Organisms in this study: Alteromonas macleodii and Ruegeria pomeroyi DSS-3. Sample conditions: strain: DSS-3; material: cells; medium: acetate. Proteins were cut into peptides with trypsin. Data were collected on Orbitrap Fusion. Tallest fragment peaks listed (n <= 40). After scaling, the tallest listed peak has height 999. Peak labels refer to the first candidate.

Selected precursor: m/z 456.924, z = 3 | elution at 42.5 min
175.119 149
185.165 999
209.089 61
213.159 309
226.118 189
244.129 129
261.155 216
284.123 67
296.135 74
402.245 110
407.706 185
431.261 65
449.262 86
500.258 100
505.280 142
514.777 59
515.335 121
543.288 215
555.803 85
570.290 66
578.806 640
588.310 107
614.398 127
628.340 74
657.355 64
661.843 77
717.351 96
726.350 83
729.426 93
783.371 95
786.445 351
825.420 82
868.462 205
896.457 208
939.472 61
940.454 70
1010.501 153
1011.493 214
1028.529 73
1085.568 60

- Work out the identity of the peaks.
  261.155: y2 +NK | 431.261: y4 +GL | 657.355: y6 +PE | 514.777: y10^2+ | 1085.568: y11 +G | 543.288: y11^2+ | 578.806: y12^2+ +A | 628.340: y13^2+ +V | 213.159: b2 +LV | 244.129: y2-17 | 570.290: y12-17^2+ | 185.165: a2 | 284.123: internal PEG

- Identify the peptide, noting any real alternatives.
  - LVAGGTGRPEGLNK (very strong)